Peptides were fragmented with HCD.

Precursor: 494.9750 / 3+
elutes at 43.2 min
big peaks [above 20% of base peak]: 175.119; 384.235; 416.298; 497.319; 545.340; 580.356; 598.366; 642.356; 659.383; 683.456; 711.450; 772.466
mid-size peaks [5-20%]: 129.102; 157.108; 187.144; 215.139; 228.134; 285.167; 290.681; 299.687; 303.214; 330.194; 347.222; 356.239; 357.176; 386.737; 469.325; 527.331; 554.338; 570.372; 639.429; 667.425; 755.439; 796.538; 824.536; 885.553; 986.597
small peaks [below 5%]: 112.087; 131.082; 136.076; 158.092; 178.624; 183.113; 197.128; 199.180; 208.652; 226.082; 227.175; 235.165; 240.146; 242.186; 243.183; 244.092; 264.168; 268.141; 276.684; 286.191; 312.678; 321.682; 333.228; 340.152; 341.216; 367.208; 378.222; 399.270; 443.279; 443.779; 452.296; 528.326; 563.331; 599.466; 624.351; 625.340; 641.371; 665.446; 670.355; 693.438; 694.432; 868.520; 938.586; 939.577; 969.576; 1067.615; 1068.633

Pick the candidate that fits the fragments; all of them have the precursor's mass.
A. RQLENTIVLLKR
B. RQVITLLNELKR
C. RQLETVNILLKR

B
b and y ions with a match: 6 for A, 21 for B and 6 for C.

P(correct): 99%
Explained peaks:
- 175.119: y1
- 303.214: y2
- 416.298: y3
- 208.652: y3++
- 545.340: y4
- 659.383: y5
- 330.194: y5++
- 772.466: y6
- 386.737: y6++
- 885.553: y7
- 443.279: y7++
- 986.597: y8
- 285.167: b2
- 384.235: b3
- 497.319: b4
- 598.366: b5
- 299.687: b5++
- 711.450: b6
- 824.536: b7
- 938.586: b8
- 1067.615: b9
- 157.108: y1-H2O
- 158.092: y1-NH3
- 286.191: y2-NH3
- 399.270: y3-NH3
- 527.331: y4-H2O
- 264.168: y4-H2O++
- 641.371: y5-H2O
- 642.356: y5-NH3
- 321.682: y5-NH3++
- 755.439: y6-NH3
- 378.222: y6-NH3++
- 868.520: y7-NH3
- 969.576: y8-NH3
- 268.141: b2-NH3
- 367.208: b3-NH3
- 580.356: b5-H2O
- 290.681: b5-H2O++
- 693.438: b6-H2O
- 347.222: b6-H2O++
- 356.239: a3
- 469.325: a4
- 570.372: a5
- 683.456: a6
- 796.538: a7
- 187.144: internal IT-CO
- 197.128: internal IT-H2O
- 199.180: internal LL-CO
- 215.139: internal IT
- 226.082: internal NE-H2O
- 227.175: internal LL
- 228.134: internal QV
- 242.186: internal LK
- 244.092: internal NE
- 341.216: internal QVI
- 357.176: internal LNE
- 112.087: immonium R-NH3